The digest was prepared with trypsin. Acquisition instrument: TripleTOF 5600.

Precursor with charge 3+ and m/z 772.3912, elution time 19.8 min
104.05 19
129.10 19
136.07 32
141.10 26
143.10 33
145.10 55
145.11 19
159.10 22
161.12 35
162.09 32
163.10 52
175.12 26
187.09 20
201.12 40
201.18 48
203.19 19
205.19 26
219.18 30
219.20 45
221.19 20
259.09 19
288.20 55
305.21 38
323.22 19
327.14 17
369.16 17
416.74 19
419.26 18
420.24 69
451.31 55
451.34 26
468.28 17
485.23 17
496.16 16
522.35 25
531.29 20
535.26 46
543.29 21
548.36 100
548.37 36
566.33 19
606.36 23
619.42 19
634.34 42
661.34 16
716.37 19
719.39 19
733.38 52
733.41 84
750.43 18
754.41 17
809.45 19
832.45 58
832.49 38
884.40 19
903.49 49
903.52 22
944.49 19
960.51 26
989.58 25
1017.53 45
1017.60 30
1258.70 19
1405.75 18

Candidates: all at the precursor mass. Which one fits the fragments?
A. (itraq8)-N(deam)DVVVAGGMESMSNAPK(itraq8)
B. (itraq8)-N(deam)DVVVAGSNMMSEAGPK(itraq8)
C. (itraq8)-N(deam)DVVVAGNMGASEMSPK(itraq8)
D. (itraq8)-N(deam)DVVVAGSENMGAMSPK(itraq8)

Candidate A: (itraq8)-N(deam)DVVVAGGMESMSNAPK(itraq8).

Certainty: 0.98
Labelled peaks: {"b4": 733.41, "b1": 420.24, "y1": 451.31, "b2": 535.26, "b8": 1017.53, "b3": 634.34, "cleaved tag": 305.21, "y2": 548.37, "b7": 960.51, "b6": 903.52, "y3": 619.42, "imm(M)": 104.05, "b4-NH3": 716.37}